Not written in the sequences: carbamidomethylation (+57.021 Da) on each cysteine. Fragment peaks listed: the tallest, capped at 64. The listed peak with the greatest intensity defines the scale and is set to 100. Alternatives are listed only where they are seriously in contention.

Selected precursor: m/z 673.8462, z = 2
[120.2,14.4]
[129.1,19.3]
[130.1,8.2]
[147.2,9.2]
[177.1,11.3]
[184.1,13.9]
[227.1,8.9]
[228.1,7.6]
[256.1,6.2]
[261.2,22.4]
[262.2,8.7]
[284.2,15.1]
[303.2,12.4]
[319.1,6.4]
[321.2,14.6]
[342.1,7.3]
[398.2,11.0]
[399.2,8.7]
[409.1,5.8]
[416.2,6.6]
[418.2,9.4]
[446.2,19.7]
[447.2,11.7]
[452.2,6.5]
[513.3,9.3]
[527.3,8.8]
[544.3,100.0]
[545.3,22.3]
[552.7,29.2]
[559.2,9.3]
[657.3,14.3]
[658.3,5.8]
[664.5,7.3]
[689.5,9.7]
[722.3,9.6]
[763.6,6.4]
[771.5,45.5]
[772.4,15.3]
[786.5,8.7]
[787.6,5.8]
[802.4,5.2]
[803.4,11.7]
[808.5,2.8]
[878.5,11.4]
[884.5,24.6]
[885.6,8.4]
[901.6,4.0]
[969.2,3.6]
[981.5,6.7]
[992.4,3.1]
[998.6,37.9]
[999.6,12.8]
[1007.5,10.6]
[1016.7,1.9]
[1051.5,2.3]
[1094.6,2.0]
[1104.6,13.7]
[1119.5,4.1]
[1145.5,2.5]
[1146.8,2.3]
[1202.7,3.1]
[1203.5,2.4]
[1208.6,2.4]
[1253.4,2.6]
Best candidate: GSGFNINLPWNK (99%)
Chemical formula: C62H91N17O17; Precursor mass error: -0.0 ppm; Matched intensity: 62%; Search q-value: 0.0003; Protein: Polyamine deacetylase HDAC10 (hdac10, F1QCV2); Location: 221-232; Measured neutral mass: 1345.678 Da; Order taken from the database: G1-S2
Fragment ions: 147.2 is y1 | 261.2 is y2 | 447.2 is y3 | 544.3 is y4 | 657.3 is y5 | 771.5 is y6 | 884.5 is y7 | 998.6 is y8 | 1145.5 is y9 | 1202.7 is y10 | 803.4 is b8 | 129.1 is y1-18 | 527.3 is y4-17 | 981.5 is y8-17 | 184.1 is b3-18 | 446.2 is b5-17 | 559.2 is b6-17 | 786.5 is b8-17 | 321.2 is a4 | 120.2 is immonium F | 545.3 is y4 iso1 | 658.3 is y5 iso1 | 772.4 is y6 iso1 | 885.6 is y7 iso1 | 999.6 is y8 iso1 | 1203.5 is y10 iso1

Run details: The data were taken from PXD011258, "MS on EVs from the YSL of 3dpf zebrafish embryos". The sample comes from Danio rerio. Sample conditions: material: extracellular vesicles. Digestion: trypsin. Instrument = LTQ Orbitrap; fragmentation = HCD. The fragment scans are low resolution (about ±0.5 m/z).